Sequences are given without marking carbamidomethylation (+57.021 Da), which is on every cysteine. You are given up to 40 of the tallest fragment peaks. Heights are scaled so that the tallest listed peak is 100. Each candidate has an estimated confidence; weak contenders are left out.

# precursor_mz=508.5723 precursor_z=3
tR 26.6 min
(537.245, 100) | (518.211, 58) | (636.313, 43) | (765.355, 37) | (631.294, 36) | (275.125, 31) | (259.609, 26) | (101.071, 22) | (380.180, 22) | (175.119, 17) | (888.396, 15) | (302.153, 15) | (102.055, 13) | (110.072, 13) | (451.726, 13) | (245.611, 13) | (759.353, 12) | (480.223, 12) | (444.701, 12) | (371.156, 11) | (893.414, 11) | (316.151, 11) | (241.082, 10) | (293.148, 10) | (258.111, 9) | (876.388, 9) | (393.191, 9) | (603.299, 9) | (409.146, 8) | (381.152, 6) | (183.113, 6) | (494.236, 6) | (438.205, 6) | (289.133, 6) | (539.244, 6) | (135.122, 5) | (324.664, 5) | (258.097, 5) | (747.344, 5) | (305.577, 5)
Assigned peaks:
y5: 537.245
b4: 518.211
y6: 636.313
y7: 765.355
b5: 631.294
b2: 275.125
b4 2+: 259.609
imm(Q): 101.071
b6 2+: 380.180
y1: 175.119
b7: 888.396
imm(E): 102.055
imm(H): 110.072
b6: 759.353
y4: 480.223
b7 2+: 444.701
b3-H2O: 371.156
y8: 893.414
b5 2+: 316.151
y8-NH3: 876.388
y3: 393.191
a5: 603.299
HNE internal: 381.152
b8 2+: 494.236
y8-H2O 2+: 438.205
y2-NH3: 289.133
y7-H2O: 747.344
ID: HHNEIQEVGSSMR
ID confidence: 0.99
Modified residues: none; Molecular formula: C61H98N22O22S; Calculated monoisotopic mass: 1522.6947 Da; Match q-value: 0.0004; Protein match: Fibromodulin (Fmod, P50608); Neutral mass: 1522.695 Da; Cleavage: one end was not made by the enzyme; Stretches of unproven order: N3-E4, S11-M12

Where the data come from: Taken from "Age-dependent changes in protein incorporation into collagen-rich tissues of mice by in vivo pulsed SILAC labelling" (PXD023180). Sample from Mus musculus. Sample conditions: treatment: pulsed SILAC heavy lysine diet. Proteolysis was carried out with trypsin. Fragmentation = HCD.